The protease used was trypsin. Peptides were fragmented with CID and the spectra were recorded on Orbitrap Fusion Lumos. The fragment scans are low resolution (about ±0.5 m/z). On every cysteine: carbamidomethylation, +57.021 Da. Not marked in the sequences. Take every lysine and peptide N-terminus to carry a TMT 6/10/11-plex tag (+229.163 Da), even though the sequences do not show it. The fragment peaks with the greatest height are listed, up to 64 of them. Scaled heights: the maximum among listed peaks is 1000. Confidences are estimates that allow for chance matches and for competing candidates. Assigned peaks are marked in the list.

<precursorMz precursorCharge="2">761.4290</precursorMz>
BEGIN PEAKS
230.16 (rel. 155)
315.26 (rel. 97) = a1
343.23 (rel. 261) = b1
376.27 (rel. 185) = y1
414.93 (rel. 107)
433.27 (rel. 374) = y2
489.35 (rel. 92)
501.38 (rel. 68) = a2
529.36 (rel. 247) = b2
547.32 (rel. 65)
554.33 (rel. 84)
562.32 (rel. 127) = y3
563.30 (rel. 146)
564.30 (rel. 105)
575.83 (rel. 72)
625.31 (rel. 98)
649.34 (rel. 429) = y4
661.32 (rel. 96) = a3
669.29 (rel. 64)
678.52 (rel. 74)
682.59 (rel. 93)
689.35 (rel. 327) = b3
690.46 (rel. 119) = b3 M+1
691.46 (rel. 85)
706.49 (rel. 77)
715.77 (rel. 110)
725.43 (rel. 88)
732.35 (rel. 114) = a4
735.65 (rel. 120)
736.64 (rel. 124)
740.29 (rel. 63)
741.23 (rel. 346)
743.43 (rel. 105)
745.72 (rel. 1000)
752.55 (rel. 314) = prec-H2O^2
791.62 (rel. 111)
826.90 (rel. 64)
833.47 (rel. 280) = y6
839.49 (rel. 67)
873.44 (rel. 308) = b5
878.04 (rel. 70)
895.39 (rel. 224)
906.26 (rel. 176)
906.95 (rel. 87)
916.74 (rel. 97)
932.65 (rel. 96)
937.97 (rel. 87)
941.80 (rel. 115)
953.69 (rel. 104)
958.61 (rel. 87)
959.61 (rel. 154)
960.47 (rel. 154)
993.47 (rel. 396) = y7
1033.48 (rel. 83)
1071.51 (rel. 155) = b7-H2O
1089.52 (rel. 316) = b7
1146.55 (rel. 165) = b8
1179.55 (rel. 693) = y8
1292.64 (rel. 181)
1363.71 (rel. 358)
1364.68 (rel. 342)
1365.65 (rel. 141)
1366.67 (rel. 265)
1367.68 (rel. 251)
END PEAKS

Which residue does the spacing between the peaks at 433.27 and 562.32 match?
Gap: 129.05 | Match: glutamate (E) | Residue mass: 129.04

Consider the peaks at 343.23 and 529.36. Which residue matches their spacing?
That is a gap of 186.13, so it matches tryptophan (W) (residue mass 186.08).

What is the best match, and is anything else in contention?
LWCALSEGK 99%

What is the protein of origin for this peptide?
DENN domain-containing protein 3 (DENND3, A2RUS2), residues 917 to 925.

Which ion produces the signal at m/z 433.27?
The ion y2 accounts for m/z 433.27: the last 2 residues (GK), charge 1+.

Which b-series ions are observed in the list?
b1, b2, b3, b5, b7 and b8.

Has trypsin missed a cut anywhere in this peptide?
The peptide contains none.